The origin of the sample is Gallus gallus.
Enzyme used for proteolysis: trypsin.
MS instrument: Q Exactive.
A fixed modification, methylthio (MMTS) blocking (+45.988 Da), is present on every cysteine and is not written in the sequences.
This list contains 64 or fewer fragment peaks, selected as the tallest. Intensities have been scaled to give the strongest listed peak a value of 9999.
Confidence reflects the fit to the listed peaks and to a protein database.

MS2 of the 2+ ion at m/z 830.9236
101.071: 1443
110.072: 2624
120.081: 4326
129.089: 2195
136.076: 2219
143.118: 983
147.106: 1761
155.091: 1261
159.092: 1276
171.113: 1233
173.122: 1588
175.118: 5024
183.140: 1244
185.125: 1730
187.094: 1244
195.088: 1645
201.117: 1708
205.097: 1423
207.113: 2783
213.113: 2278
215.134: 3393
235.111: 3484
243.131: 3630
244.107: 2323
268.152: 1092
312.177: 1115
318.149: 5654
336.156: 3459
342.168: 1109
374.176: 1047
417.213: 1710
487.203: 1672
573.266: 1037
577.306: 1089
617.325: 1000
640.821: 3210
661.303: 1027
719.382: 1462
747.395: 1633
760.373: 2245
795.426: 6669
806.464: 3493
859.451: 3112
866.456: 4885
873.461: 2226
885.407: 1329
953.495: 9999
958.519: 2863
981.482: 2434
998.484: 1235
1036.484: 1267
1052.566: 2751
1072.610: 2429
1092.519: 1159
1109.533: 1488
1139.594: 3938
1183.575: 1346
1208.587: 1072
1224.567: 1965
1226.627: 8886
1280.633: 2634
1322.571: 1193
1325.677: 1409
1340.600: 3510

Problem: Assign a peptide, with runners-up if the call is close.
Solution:
1. SFTVSSVSAPSWLHR - 0.99

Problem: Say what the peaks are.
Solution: 175.118 (y1 +R), 312.177 (y2 +H), 795.426 (y6), 866.456 (y7 +A), 953.495 (y8 +S), 1052.566 (y9 +V), 1139.594 (y10 +S), 1226.627 (y11 +S), 1325.677 (y12 +V), 235.111 (b2 +SF), 336.156 (b3 +T), 318.149 (b3-H2O), 417.213 (b4-H2O), 207.113 (a2), 110.072 (H immonium), 120.081 (F immonium), 159.092 (W immonium)

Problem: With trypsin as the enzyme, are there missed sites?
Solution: The peptide contains none.